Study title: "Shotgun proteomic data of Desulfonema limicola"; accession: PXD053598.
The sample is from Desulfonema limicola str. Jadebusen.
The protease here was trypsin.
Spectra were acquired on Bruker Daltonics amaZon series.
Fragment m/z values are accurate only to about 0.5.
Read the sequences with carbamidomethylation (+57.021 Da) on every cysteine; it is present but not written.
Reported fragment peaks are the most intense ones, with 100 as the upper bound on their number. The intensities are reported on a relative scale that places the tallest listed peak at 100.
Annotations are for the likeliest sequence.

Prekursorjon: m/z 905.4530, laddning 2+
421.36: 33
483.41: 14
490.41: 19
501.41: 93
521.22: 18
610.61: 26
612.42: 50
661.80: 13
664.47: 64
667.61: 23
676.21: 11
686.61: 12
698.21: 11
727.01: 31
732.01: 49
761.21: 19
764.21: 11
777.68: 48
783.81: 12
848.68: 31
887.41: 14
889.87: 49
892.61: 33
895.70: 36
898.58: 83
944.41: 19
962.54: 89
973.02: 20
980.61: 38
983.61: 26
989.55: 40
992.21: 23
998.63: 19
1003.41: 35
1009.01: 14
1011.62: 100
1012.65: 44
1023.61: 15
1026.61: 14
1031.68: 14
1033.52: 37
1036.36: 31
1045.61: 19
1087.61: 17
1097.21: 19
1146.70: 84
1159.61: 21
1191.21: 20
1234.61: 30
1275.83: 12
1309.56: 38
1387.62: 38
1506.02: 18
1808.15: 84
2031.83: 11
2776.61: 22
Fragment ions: 501.41 is y5, 664.47 is y6, 777.68 is y7, 848.68 is y8, 1011.62 is y9, 612.42 is y11++, 962.54 is b8, 1033.52 is b9, 1146.70 is b10, 1506.02 is b13, 483.41 is y5-H2O, 667.61 is y12-H2O++, 944.41 is b8-H2O, 1012.65 is y9 13C
Potential peptides:
  DIDDQVLYAIYPVTGK, probability 0.99
Modifications: none
Error: -15.6 ppm
Share of listed intensity explained: 39%
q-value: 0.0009
Neutral mass: 1808.891 Da
Residues whose order the peaks leave open: D1-Q5, V6-L7, P12-V13, T14-K16